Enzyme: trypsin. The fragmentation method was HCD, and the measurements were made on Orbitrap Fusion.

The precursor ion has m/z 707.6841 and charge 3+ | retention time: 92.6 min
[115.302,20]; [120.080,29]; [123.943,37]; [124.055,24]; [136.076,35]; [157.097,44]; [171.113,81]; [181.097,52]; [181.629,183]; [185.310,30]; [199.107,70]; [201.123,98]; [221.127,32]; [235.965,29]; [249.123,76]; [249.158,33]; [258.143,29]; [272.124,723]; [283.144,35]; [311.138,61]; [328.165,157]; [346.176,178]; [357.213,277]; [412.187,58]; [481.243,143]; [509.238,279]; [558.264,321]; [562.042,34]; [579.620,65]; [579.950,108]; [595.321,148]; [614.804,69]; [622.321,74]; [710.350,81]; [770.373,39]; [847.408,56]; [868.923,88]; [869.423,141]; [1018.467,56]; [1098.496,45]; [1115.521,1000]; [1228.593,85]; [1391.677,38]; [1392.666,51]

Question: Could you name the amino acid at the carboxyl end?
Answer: R (arginine).

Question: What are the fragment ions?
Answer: 595.321 y5, 710.350 y6 +D, 847.408 y7 +H, 1018.467 y9 +GN, 1115.521 y10 +P, 558.264 y10^2, 1228.593 y11 +I, 614.804 y11^2, 1391.677 y12 +Y, 868.923 y15^2 +PTF, 157.097 b2 +VG, 272.124 b3 +D, 1098.496 y10-17, 171.113 internal IG, 181.097 internal PT-18, 199.107 internal PT, 221.127 internal TF-28, 249.123 internal TF, 283.144 internal FY-28, 311.138 internal FY, 328.165 internal PTF-18, 346.176 internal PTF, 412.187 internal TFY, 509.238 internal PTFY, 622.321 internal PTFYI, 120.080 imm F, 136.076 imm Y, 869.423 y15^2 13C

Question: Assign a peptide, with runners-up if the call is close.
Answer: VGDIPTFYIPGNHDIGYSR - 99%

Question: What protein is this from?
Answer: Calcineurin-like metallo-phosphoesterase superfamily protein (At1g53710, A8MQN4), residues 141 to 159 (not unique: other genes encoding it, 4).

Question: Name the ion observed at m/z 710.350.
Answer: Ion y6 is the peak at m/z 710.350: the last 6 residues (DIGYSR), charge 1+.

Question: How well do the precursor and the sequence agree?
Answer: Expected m/z 707.6848; deviation -1.1 ppm.

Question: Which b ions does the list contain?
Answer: b2 and b3.